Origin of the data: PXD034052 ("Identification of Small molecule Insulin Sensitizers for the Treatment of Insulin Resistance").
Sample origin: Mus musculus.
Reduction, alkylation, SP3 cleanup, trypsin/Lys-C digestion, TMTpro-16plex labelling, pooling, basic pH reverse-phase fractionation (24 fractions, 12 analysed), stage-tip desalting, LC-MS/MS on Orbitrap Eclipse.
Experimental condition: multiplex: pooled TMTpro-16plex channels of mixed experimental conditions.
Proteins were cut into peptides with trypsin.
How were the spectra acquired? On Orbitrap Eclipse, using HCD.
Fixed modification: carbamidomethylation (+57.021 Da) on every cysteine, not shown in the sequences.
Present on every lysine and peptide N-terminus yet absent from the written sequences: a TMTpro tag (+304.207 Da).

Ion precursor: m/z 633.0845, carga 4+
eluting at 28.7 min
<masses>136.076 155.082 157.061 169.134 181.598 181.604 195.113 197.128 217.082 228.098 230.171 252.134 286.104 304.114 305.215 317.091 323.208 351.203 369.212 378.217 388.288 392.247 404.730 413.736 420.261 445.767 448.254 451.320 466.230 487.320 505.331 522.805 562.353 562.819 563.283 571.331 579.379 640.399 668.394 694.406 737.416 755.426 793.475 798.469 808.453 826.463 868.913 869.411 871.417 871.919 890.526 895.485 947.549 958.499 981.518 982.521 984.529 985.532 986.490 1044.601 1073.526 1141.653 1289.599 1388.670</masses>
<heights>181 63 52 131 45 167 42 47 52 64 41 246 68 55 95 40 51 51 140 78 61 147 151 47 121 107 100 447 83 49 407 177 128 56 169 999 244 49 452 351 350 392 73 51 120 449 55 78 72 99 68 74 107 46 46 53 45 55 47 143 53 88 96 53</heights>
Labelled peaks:
136.076 → Y immonium
155.082 → internal PG
169.134 → internal VP-CO
195.113 → internal PP
197.128 → internal VP
217.082 → internal SE
252.134 → internal PPG
286.104 → internal SSE-H2O
304.114 → internal SSE
305.215 → intact tag
351.203 → internal VPPG
392.247 → b1
445.767 → y5 2+
448.254 → internal PPGPV
451.320 → y1
466.230 → internal PGPVD
487.320 → b2-H2O
505.331 → b2
522.805 → y7 2+
562.353 → y2-NH3
562.819 → y8-NH3 2+
563.283 → internal PPGPVD
571.331 → y8 2+
579.379 → y2
640.399 → a3
668.394 → b3
694.406 → y3
737.416 → b4-H2O
755.426 → b4
793.475 → y4
798.469 → a5
808.453 → b5-H2O
826.463 → b5
890.526 → y5
947.549 → y6
958.499 → a6
986.490 → b6
1044.601 → y7
1073.526 → b7
1141.653 → y8
1289.599 → b9
1388.670 → b10
Best match: SLYSACSSEVPPGPVDQK, 99%
Molecular formula: C98[13C]14H179N23[15N]4O36S | Explained intensity: 81% | Protein: BAG family molecular chaperone regulator 2 (Bag2, Q91YN9) | Protein's organism: Mus musculus | Specificity: one end was not made by the enzyme | Residues whose order the peaks leave open: S8-E9